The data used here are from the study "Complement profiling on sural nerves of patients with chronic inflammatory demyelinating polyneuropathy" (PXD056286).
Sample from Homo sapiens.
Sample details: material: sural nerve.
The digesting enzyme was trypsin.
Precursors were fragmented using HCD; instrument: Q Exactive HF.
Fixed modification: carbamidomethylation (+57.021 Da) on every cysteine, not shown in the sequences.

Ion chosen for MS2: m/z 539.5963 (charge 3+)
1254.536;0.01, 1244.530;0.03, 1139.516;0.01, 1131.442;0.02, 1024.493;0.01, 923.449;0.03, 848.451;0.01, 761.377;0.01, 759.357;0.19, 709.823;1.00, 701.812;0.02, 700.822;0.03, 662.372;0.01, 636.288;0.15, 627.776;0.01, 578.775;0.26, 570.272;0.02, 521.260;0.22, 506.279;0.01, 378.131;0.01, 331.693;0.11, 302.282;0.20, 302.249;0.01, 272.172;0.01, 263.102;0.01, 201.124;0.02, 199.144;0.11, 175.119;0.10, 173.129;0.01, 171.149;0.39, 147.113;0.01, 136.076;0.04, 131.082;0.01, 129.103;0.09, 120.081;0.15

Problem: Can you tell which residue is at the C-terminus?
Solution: Arginine (R).

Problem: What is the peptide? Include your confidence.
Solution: VVFDDTYDRSMLR
Assignment confidence: secure

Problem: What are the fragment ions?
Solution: 175.119 -> y1, 506.279 -> y4, 662.372 -> y5, 331.693 -> y5^2, 521.260 -> y8^2, 578.775 -> y9^2, 636.288 -> y10^2, 709.823 -> y11^2, 759.357 -> y12^2, 199.144 -> b2, 923.449 -> y7-NH3, 1024.493 -> y8-NH3, 1139.516 -> y9-NH3, 1254.536 -> y10-NH3, 627.776 -> y10-NH3^2, 700.822 -> y11-H2O^2, 171.149 -> a2, 263.102 -> int FD, 378.131 -> int FDD, 120.081 -> imm. F, 136.076 -> imm. Y

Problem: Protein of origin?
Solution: Carbonic anhydrase 3 (CA3, P07451), residues 68 to 80.

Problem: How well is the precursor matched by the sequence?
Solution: By calculation the m/z is 539.5961, which means an error of +0.4 ppm.

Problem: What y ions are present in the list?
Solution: y1, y4, y5, y8, y9, y10, y11 and y12.